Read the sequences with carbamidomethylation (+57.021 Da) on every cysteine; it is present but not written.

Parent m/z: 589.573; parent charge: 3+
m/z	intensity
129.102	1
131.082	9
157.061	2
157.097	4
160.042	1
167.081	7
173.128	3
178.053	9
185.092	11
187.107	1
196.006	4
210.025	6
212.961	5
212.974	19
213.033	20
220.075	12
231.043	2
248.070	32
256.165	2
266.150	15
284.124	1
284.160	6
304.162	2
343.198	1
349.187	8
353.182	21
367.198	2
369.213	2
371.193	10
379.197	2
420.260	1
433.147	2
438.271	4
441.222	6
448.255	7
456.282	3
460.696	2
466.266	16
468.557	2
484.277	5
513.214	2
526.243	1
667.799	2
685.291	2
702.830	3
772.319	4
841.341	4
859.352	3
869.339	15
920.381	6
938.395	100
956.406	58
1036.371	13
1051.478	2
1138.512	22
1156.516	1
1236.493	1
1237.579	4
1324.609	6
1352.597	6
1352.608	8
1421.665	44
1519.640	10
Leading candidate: SCPSVSIPS[Phospho]SDEHRE
Confidence in the match: fairly confident, 90%
Competing matches: SCPSVSIPSS[Phospho]DEHRE (doubtful, 5%)
Too few site-determining ions to place the modification firmly.
Modifications: phosphorylation on S9 | Molecular formula: C67H108N21O31PS | Calculated mass: 1765.6978 Da | Matched intensity: 56% | Cleavages seen: 7 of 14 | From protein: Serine/threonine-protein kinase Sgk3 (SGK3, Q96BR1) | Residues: 12-26
Peak identities (best match):
mz,ion
304.16,y2
441.22,y3
685.29,y5
772.32,y6
1036.37,y8
1236.49,y10
1519.64,y13
248.07,b2
841.34,y7-H3PO4
938.40,y8-H3PO4
1051.48,y9-H3PO4
526.24,y9-H3PO4²⁺
1138.51,y10-H3PO4
1237.58,y11-H3PO4
1324.61,y12-H3PO4
1421.67,y13-H3PO4
513.21,b5-H2O
220.08,a2
157.10,int PS-CO
167.08,int PS-H2O
185.09,int PS
187.11,int SV
266.15,int PSV-H2O
284.16,int PSV
371.19,int PSVS
484.28,int PSVSI

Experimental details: In terms of species, the sample is from Homo sapiens. Recorded for this sample: strain: Sf9 insect cells (expression host); material: purified recombinant Sgk3 protein; extract: GluC digest. The protease used was Glu-C. The spectra were recorded on Q Exactive. Charge deconvolution was applied to those fragments whose charge was readable.